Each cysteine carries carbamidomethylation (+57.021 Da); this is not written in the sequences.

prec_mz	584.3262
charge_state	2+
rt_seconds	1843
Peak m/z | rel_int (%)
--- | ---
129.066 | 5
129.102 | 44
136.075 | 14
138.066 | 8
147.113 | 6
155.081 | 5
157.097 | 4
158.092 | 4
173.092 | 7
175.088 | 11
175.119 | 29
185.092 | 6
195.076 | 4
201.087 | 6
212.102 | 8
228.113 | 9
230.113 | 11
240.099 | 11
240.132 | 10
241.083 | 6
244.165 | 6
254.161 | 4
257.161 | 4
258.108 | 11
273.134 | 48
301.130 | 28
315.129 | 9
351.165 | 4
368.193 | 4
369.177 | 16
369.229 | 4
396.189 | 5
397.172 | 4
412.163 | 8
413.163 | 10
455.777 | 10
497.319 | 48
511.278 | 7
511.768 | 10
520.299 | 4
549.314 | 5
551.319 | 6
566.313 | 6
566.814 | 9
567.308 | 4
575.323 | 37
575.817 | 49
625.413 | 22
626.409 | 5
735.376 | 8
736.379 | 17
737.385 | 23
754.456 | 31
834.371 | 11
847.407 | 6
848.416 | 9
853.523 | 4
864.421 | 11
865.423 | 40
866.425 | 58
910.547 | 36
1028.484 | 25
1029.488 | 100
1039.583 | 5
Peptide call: QEGVEKPRPK, near certain
Precursor error: -2.5 ppm; Share of listed intensity explained: 37%; Bonds covered: 8 of 9; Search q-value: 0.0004; Species: Cupriavidus metallidurans; Neutral mass: 1166.638 Da; Residues whose order the peaks leave open: P7-R8
Annotation:
129.102 → y(1)-18
147.113 → y(1)
230.113 → a(2)
240.099 → b(2)-18
241.083 → b(2)-17
244.165 → y(2)
258.108 → b(2)
315.129 → b(3)
396.189 → b(4)-18
397.172 → b(4)-17
455.777 → y(8)^2
497.319 → y(4)
511.278 → b(9)^2
520.299 → y(9)^2
575.323 → prec-18^2
575.817 → prec-17^2
625.413 → y(5)
754.456 → y(6)
853.523 → y(7)
910.547 → y(8)
1039.583 → y(9)

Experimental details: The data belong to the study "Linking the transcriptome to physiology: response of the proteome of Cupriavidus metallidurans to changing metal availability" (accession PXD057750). Sample: Cupriavidus metallidurans CH34. Sample conditions: medium: Tris-buffered mineral salt medium with sodium gluconate. The proteins underwent trypsin digestion. Measured on Orbitrap Exploris 480 (HCD).